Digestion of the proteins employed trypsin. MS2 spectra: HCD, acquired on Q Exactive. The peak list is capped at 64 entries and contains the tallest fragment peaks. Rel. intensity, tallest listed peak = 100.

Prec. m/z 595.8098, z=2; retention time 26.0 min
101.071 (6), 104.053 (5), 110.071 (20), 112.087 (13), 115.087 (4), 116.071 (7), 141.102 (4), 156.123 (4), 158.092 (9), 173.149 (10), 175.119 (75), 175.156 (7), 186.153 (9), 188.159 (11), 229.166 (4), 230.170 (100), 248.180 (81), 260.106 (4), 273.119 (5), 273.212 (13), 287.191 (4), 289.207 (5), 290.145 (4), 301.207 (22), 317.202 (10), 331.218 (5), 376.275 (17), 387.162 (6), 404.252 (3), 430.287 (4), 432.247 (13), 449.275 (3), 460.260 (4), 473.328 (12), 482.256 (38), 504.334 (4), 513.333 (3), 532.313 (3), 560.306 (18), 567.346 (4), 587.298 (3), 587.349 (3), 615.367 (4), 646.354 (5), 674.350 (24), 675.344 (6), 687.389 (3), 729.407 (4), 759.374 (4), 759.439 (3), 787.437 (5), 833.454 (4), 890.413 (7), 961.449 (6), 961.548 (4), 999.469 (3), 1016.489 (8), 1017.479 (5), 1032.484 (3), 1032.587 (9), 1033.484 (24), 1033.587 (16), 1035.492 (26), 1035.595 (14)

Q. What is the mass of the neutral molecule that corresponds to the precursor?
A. Applying (m/z − 1.00728) × 2 yields 1189.605 Da.

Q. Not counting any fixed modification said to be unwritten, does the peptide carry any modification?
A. Yes. Present: a TMT 6/10/11-plex tag on the N-terminus.

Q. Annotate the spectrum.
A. y1 +R (175.119), y2 +D (290.145), y6 (759.374), y7 +M (890.413), b1 +(tmt)-A (301.207), b2 +M (432.247), b3 +Q (560.306), b4 +N (674.350), b5 +L (787.437), y1-NH3 (158.092), y2-NH3 (273.119), y3-NH3 (387.162), b7-NH3 (999.469), a1 (273.212), a2 (404.252), a3 (532.313), a4 (646.354), a5 (759.439), parent-NH3++ (587.298), imm. Q (101.071), imm. M (104.053), imm. R-NH3 (112.087), whole tag (230.170)

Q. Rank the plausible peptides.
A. (tmt)-AMQNLNDR, 0.99